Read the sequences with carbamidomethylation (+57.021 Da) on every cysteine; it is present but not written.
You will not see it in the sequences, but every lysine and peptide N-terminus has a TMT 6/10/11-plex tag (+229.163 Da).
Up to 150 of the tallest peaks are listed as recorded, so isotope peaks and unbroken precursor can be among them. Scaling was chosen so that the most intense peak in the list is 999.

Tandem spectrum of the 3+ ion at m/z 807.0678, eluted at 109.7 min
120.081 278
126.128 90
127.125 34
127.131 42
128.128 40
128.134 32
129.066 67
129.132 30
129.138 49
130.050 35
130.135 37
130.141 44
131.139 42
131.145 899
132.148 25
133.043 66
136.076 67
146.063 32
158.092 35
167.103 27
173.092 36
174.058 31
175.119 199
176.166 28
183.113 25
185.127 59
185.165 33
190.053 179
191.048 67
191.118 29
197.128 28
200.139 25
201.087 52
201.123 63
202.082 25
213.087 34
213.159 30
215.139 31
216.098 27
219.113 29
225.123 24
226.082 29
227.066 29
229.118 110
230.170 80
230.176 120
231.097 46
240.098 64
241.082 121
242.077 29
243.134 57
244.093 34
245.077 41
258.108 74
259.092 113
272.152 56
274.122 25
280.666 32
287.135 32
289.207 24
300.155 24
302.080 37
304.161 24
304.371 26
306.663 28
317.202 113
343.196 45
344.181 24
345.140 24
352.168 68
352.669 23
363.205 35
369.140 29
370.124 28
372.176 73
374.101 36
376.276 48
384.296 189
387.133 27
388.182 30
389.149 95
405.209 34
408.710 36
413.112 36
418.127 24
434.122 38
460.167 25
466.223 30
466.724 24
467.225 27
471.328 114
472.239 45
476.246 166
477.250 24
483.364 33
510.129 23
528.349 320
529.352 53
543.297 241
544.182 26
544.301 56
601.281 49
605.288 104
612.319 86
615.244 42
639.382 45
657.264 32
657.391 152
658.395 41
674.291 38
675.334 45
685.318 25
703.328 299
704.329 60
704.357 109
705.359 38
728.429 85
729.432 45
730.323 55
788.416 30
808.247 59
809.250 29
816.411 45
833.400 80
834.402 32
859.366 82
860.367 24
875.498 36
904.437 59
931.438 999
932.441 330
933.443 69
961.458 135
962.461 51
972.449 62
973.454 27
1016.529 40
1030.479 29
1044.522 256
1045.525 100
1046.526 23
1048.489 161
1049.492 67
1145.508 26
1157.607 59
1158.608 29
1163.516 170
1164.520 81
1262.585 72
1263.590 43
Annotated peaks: 175.119 y1 | 304.161 y2 | 405.209 y3 | 476.246 y4 | 605.288 y5 | 704.357 y6 | 833.400 y7 | 904.437 y8 | 961.458 y9 | 1048.489 y10 | 1163.516 y11 | 1262.585 y12 | 317.202 b1 | 543.297 b3 | 703.328 b4 | 816.411 b5 | 931.438 b6 | 1044.522 b7 | 1157.607 b8 | 158.092 y1-NH3 | 287.135 y2-NH3 | 388.182 y3-NH3 | 1030.479 y10-H2O | 1145.508 y11-H2O | 685.318 b4-H2O | 289.207 a1 | 675.334 a4 | 788.416 a5 | 1016.529 a7 | 129.066 int. GA | 173.092 int. AT | 185.165 int. LV-CO | 201.087 int. AE | 201.123 int. LD-CO | 213.087 int. TE-H2O | 213.159 int. LV | 216.098 int. SGA | 229.118 int. LD | 231.097 int. TE | 240.098 int. GAE-H2O | 258.108 int. GAE | 274.122 int. CL | 300.155 int. AEV | 345.140 int. SGAE | 387.133 int. PEC | 389.149 int. CLD | 615.244 int. PECLD | 133.043 C(cam) immonium | 230.170 whole tag | 126.128 reporter | 127.125 reporter | 127.131 reporter | 128.128 reporter | 128.134 reporter | 129.132 reporter | 129.138 reporter | 130.135 reporter | 130.141 reporter | 131.139 reporter | 131.145 reporter | 132.148 reporter iso1 | 477.250 y4 iso1 | 544.301 b3 iso1 | 704.329 b4 iso1 | 705.359 y6 iso1 | 834.402 y7 iso1 | 932.441 b6 iso1 | 933.443 b6 iso2 | 962.461 y9 iso1 | 1045.525 b7 iso1 | 1046.526 b7 iso2 | 1049.492 y10 iso1 | 1158.608 b8 iso1 | 1164.520 y11 iso1 | 1263.590 y12 iso1
Top candidate: SPECLDLLVDSGAEVEATER [99%]
Modified residues: only the fixed ones
Formula: C98[13C]4H168N25[15N]O39S
Theoretical neutral mass: 2418.1787 Da
Matched intensity: 63%
Backbone bonds with an ion: 18 of 19
Order taken from the database: P2-E3

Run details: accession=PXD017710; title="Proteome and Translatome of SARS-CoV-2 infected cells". The sample was taken from Homo sapiens. Sample conditions: run type: fraction series; material: cells; fraction: 1. Protease: trypsin. Acquisition details: instrument Q Exactive HF, fragmentation HCD.